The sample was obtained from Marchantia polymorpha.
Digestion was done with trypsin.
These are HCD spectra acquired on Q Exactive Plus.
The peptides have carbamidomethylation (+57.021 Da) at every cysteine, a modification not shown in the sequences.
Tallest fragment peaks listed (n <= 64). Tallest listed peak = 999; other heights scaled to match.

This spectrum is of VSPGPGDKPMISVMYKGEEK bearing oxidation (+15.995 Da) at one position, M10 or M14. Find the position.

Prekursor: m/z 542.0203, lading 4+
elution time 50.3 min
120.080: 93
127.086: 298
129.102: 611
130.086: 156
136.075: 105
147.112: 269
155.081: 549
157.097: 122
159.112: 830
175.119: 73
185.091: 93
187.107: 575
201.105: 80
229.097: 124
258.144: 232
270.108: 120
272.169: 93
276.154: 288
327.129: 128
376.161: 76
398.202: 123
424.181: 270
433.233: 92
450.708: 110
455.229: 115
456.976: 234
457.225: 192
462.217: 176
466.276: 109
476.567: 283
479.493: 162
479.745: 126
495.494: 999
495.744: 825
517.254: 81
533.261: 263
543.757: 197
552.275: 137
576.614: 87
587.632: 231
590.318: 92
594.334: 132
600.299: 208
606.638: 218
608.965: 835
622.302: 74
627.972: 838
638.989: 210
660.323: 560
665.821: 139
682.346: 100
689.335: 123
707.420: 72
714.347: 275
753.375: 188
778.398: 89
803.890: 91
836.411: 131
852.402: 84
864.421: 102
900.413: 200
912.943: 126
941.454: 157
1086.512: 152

For y9^2 at 543.757, y10^2 at 600.299 and y7 at 900.413, M14 gives a match and placement on M10 gives none. The modification lies on M14, hence VSPGPGDKPMISVM[+15.9949]YKGEEK.

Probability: 99%
What each peak is:
y18^4	495.49
y17^3	627.97
y16^3	608.97
a2	159.11
y18^4 isotope	495.74
y1-18	129.10
b2	187.11
y18^3	660.32
int. PG	155.08
int. PG-28	127.09
y2	276.15
y12^3	476.57
y12^2	714.35
int. PGPGD	424.18
y1	147.11
y2-18	258.14
b17^3	587.63
y10^2	600.30
y7	900.41
y9^2	543.76
y6	753.38
y4	462.22
y17^2	941.45
y1-17	130.09
y9	1086.51
y11^2	665.82
int. PGPGDK	552.28
y7-64	836.41
int. GPGD	327.13
y16^2	912.94
int. PGDK	398.20
y19^3	689.34
int. SP-28	157.10
int. PGD	270.11
y7^2	450.71
Imm-Y	136.08
y15^2	864.42
y12-64^2	682.35
int. SP	185.09
y5	590.32
y13^2	778.40
y15^3	576.61
y19^4	517.25